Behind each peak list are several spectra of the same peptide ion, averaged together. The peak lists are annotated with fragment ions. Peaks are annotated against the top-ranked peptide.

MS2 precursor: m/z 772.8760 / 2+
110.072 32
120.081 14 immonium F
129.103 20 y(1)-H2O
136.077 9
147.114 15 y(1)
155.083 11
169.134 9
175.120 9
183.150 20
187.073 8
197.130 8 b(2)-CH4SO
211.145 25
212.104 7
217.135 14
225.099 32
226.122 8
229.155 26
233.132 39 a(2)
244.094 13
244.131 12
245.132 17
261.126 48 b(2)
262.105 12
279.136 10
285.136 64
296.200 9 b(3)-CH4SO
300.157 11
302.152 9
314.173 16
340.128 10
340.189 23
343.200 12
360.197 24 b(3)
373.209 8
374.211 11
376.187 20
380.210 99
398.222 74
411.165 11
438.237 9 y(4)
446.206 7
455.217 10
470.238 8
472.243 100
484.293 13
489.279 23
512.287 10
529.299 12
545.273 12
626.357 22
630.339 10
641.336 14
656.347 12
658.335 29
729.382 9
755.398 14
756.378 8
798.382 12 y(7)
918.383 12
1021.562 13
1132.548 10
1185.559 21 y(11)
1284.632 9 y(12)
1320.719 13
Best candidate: M(+15.99)LVSSNVTMQFGSK (90%)
Modifications: oxidation on M1 | Elemental formula: C65H109N17O22S2 | Theoretical neutral mass: 1543.7375 Da | Matched intensity: 18% | Source protein: Probable ATP-binding protein YbiT (ybiT, P0A9U3) | Position in protein: 1-14

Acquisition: Sample organism: Escherichia coli. Which fragmentation method? HCD.